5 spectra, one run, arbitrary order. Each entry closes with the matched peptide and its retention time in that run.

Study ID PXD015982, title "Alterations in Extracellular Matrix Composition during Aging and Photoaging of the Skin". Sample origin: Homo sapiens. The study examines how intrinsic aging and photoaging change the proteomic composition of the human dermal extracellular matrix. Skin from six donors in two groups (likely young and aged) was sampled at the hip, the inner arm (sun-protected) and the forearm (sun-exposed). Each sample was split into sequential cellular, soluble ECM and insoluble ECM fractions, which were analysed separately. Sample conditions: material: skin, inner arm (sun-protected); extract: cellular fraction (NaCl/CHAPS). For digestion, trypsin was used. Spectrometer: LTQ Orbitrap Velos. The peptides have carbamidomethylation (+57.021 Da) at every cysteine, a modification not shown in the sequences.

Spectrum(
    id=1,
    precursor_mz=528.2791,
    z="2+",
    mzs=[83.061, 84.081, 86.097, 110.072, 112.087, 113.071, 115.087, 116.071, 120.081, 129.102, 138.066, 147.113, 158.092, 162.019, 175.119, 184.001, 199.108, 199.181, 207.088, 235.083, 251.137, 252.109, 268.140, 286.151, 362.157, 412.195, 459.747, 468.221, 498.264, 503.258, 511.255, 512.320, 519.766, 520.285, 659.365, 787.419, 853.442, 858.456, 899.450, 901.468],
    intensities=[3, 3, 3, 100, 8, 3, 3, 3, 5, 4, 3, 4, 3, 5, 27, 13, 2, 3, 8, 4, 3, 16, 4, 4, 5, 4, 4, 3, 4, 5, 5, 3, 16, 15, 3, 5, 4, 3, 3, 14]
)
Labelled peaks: 175.12: y1; 520.29: y4; 459.75: y7^2; 252.11: b2; 158.09: y1-NH3; 503.26: y4-NH3; 659.37: y5-NH3; 787.42: y6-NH3; 901.47: y7-NH3; 235.08: b2-NH3; 362.16: b3-H2O; 519.77: parent-NH3^2; 199.11: internal PT; 110.07: immonium H; 112.09: immonium R-NH3; 120.08: immonium F
What it could be: {"HNQRPTFR": "99%"}
RT (min): 11.5

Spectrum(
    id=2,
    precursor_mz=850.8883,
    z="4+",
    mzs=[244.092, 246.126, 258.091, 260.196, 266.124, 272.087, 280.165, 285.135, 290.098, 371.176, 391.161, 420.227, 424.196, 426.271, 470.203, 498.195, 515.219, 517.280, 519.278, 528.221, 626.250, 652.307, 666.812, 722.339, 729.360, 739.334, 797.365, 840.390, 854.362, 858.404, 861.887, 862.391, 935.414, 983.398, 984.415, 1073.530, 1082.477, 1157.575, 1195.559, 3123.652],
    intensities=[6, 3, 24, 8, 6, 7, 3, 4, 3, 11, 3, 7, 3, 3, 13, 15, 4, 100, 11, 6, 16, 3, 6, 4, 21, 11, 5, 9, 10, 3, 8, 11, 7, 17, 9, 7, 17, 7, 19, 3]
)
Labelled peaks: 260.20: y2; 420.23: y3; 517.28: y4; 729.36: y6; 858.40: y7; 1073.53: y9; 290.10: b3; 498.20: b5; 626.25: b6; 739.33: b7; 854.36: b8; 983.40: b9; 1082.48: b10; 1195.56: b11; 666.81: b12^2; 797.37: b14^2; 861.89: b15^2; 935.41: b16^2; 840.39: y7-H2O; 272.09: b3-H2O; 470.20: a5; 244.09: internal NE; 258.09: internal PC; 266.12: internal HQ; 285.14: internal HF; 371.18: internal PCL; 391.16: internal FNE; 424.20: internal SAHQ; 528.22: internal HFNE; 862.39: b15^2+i
What it could be: {"SDSAHQIDEVLHFNEFSQNESKEPDPCLK": "99%"}
RT (min): 51.6

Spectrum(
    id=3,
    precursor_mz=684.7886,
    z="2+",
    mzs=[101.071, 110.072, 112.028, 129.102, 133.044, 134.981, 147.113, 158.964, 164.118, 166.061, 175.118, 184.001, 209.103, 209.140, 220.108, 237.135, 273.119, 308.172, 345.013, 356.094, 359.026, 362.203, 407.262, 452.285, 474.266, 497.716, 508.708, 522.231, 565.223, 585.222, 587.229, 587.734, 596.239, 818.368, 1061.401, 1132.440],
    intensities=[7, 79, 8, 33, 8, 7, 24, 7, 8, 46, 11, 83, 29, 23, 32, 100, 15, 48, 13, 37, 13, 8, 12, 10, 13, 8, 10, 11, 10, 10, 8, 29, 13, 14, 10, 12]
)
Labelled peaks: 147.11: y1; 362.20: y3; 522.23: y4; 1061.40: y8; 1132.44: y9; 237.14: b2; 308.17: b3; 129.10: y1-H2O; 209.14: a2; 101.07: immonium Q; 110.07: immonium H; 133.04: immonium C(cam)
What it could be: {"VHAYTCDCSQK": "99%"}
RT (min): 12.2

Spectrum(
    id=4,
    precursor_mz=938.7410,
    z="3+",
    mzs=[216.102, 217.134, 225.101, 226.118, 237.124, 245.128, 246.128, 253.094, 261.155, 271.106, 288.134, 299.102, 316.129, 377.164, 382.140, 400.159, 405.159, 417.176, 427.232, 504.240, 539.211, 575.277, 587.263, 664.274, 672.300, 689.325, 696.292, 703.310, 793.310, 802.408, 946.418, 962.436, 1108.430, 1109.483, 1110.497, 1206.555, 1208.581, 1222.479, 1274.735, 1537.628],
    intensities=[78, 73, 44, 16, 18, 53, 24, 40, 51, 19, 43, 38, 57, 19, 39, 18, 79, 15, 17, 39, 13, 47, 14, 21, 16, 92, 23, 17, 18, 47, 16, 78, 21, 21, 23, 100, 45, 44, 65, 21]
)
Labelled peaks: 261.16: y2; 504.24: y4; 575.28: y5; 689.33: y6; 802.41: y7; 962.44: y8; 1206.56: y10; 316.13: b2; 417.18: b3; 1108.43: b8; 1222.48: b9; 1537.63: b12; 672.30: y6-NH3; 288.13: a2; 217.13: internal PF-CO; 245.13: internal PF; 253.09: internal DH; 400.16: internal FDH; 405.16: internal PFC
What it could be: {"WETYFDHENTVDAPFCLNANENK": "99%"}
RT (min): 55.6

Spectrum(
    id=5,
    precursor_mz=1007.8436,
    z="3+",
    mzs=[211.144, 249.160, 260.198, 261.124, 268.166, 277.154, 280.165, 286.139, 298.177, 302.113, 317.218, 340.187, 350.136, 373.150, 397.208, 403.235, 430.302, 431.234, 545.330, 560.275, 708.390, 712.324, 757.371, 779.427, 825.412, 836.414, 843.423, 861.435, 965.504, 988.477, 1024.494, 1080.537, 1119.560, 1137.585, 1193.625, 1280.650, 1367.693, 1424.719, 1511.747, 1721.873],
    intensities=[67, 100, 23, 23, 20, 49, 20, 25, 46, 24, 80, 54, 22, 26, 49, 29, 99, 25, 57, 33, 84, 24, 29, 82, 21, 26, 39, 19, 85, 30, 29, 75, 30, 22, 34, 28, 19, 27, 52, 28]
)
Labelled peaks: 260.20: y2; 317.22: y3; 430.30: y4; 545.33: y5; 708.39: y6; 779.43: y7; 965.50: y8; 1080.54: y9; 1193.63: y10; 1280.65: y11; 1367.69: y12; 1424.72: y13; 1511.75: y14; 1721.87: y16; 861.44: y16^2; 277.15: b2; 836.41: b7; 1024.49: b9; 1137.59: b10; 1119.56: b10-H2O; 249.16: a2; 211.14: internal PI; 261.12: internal YP; 268.17: internal GPI; 280.17: internal PIS-H2O; 286.14: internal DLG; 298.18: internal PIS; 302.11: internal DW; 340.19: internal PIE; 350.14: internal AYD; 373.15: internal DWA; 397.21: internal GPIE
What it could be: {"YIYGPIESTIYPISGSSLDWAYDLGIK": "99%"}
RT (min): 75.3